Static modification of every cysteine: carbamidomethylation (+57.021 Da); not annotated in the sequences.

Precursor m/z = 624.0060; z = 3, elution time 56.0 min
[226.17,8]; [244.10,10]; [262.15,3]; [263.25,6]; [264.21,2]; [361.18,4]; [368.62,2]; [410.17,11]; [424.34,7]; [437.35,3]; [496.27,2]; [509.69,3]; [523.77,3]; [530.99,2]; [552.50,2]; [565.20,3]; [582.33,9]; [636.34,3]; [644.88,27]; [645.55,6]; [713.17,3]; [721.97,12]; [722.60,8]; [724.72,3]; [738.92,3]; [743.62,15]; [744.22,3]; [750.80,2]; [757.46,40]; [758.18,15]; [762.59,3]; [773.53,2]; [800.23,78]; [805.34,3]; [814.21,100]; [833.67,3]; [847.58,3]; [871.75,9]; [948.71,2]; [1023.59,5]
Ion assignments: 244.10 y2 | 582.33 y6 | 1023.59 y10 | 847.58 b8 | 644.88 b12^2+ | 721.97 b14^2+ | 757.46 b15^2+ | 814.21 b16^2+ | 226.17 y2-H2O | 410.17 y4-H2O
First choice: GGPRPRPEPSQEPGALPK (confidence 90%)
Mods: none
Chemical formula: C81H132N26O25
Calculated monoisotopic mass: 1868.9857 Da
Mass error: +5.6 ppm
Intensity explained: 52%
Protein's organism: Bos taurus
Precursor neutral mass: 1868.996 Da

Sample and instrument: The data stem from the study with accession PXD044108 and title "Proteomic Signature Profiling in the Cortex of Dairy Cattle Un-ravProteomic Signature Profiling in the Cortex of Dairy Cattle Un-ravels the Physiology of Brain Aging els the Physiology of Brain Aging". Species of origin: Bos taurus. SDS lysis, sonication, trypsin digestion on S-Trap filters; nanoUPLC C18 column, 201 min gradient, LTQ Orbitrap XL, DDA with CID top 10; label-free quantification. The sample: material: brain cortex; health: healthy; treatment: adult (7-12 years). The peptides result from digestion with trypsin. MS/MS fragmentation: CID. MS2 resolution: low (0.5 m/z tolerance).